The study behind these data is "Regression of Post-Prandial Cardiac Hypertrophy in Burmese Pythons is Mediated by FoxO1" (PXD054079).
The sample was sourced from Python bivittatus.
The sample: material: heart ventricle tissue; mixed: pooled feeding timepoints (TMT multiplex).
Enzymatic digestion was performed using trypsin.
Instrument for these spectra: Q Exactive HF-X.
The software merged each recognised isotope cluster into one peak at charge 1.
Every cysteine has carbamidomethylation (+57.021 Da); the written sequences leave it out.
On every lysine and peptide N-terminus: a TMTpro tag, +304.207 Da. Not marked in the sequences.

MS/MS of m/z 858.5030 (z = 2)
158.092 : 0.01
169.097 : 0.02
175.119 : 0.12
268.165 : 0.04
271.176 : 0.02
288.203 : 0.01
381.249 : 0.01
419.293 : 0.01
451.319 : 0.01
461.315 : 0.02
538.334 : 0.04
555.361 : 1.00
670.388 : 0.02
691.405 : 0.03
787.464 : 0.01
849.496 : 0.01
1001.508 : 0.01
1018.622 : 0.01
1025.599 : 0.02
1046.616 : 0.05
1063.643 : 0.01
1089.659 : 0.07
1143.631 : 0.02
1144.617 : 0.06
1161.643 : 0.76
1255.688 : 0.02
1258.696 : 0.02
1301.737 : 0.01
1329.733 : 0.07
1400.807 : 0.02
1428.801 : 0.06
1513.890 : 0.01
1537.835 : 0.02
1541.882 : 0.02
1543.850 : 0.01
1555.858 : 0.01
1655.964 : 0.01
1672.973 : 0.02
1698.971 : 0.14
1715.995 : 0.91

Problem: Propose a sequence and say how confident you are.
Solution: RTELIEDPAVIR (confidence 0.99)

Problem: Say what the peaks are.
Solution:
m/z 555.361: y5
m/z 1715.995: p
m/z 1161.643: b7
m/z 175.119: y1
m/z 1329.733: b9
m/z 1144.617: b7-NH3
m/z 1428.801: b10
m/z 1046.616: b6
m/z 268.165: int PAV
m/z 538.334: y5-NH3
m/z 691.405: b3
m/z 461.315: b1
m/z 1255.688: y11
m/z 1541.882: b11
m/z 271.176: y2-NH3
m/z 670.388: y6
m/z 169.097: int PA
m/z 1025.599: y9
m/z 1400.807: a10
m/z 1258.696: b8
m/z 1143.631: b7-H2O
m/z 1513.890: a11
m/z 787.464: b4-NH3
m/z 1301.737: a9
m/z 1018.622: a6
m/z 849.496: p-H2O^2
m/z 288.203: y2
m/z 381.249: int PAVI
m/z 158.092: y1-NH3

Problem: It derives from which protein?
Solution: NADH dehydrogenase [ubiquinone] 1 beta subcomplex subunit 4 (NDUFB4, A0A9F2N3P7), residues 63 to 74.

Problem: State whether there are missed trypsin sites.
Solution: Missed sites: 1, after R1.

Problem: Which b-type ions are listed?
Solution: b1, b3, b6, b7, b8, b9, b10 and b11.

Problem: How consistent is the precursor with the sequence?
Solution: theoretical_mz=858.5024; error=+0.7 ppm.